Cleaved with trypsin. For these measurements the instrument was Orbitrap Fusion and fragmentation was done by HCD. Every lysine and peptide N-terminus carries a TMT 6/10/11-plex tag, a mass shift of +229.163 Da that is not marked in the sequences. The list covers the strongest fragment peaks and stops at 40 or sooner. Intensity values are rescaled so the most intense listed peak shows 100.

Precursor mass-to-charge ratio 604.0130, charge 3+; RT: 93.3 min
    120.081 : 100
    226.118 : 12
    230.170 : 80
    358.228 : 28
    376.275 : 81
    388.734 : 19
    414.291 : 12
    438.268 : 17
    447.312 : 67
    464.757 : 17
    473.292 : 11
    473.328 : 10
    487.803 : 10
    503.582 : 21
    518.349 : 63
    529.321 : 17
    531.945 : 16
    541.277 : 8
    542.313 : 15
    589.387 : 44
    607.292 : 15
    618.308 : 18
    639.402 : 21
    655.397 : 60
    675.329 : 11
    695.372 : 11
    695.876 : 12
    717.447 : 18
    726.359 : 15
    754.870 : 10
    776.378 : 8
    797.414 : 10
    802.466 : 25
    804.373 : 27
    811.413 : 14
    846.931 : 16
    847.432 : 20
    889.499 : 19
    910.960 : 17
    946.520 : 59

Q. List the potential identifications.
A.
- QPSLFSGFGAAAAK - 0.99

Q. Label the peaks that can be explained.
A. {"immonium F": 120.081, "cleaved tag": 230.170, "b1": 358.228, "y1": 376.275, "y2": 447.312, "y3": 518.349, "b3": 542.313, "y4": 589.387, "b4": 655.397, "y6": 717.447, "b5": 802.466, "b6": 889.499, "b7": 946.520}